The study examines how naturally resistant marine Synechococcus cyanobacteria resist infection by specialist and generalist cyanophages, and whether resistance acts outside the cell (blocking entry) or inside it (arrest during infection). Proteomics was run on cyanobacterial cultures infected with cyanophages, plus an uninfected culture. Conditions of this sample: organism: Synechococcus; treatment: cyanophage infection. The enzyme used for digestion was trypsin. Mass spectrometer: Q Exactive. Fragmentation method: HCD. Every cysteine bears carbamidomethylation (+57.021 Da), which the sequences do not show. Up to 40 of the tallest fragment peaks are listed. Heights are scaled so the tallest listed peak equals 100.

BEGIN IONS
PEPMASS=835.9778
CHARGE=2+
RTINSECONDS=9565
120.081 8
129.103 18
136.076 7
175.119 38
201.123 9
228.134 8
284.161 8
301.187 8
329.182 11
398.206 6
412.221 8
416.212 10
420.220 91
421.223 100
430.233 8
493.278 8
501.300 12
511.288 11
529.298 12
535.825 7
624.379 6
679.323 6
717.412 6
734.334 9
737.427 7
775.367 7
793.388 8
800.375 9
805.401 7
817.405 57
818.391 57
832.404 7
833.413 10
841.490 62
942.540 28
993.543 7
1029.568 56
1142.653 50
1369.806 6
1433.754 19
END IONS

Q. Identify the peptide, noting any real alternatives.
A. VTTGGILSTPAASNLIR
Match probability: 99%
Lower-ranked matches: none close

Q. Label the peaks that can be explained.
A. 175.119 y1, 841.490 y8, 942.540 y9, 1029.568 y10, 1142.653 y11, 201.123 b2, 416.212 b5, 529.298 b6, 284.161 b3-H2O, 398.206 b5-H2O, 511.288 b6-H2O, 501.300 a6, 228.134 int. GGI, 329.182 int. TGGI

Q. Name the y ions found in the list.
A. y1, y8, y9, y10 and y11.